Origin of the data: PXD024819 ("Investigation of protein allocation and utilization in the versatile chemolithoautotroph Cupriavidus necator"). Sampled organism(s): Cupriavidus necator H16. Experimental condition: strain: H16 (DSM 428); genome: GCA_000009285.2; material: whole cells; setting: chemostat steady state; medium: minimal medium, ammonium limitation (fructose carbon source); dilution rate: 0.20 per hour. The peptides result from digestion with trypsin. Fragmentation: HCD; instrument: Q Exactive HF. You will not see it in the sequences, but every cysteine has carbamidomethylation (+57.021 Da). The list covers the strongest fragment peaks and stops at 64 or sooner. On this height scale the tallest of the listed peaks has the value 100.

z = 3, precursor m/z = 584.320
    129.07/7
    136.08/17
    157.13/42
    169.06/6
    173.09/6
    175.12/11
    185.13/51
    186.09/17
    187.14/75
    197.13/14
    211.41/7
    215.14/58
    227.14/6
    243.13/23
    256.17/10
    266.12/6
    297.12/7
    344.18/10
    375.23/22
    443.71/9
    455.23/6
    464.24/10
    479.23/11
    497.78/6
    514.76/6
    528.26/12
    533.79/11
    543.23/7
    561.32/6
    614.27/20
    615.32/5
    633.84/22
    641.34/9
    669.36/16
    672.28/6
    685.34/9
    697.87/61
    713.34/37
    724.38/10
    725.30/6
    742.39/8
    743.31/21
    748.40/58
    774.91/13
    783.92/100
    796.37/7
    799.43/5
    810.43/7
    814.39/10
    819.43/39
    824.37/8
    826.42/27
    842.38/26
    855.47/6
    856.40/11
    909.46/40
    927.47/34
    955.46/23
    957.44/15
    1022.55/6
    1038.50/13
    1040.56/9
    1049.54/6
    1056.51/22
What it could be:
1. LAATGATVSAYRVDVTR (confident)
Molecular formula: C75H127N23O25 | Cleavages seen: 9 of 16 | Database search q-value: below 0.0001 | Protein: Glucose 1-dehydrogenase (H16_A3164, Q0K6Y2) | Position in protein: 49-65 | Protein's organism: Cupriavidus necator | Order not shown by the fragments: T7-V8, S9-D14, V15-T16
Labelled peaks: 175.12 y1+, 375.23 y3+, 533.79 y9++, 633.84 y11++, 669.36 y12++, 697.87 y13++, 748.40 y14++, 783.92 y15++, 819.43 y16++, 185.13 b2+, 256.17 b3+, 1049.54 y9-NH3+, 774.91 y15-H2O++, 810.43 y16-H2O++, 157.13 a2+, 129.07 internal GA, 173.09 internal AT, 136.08 immonium Y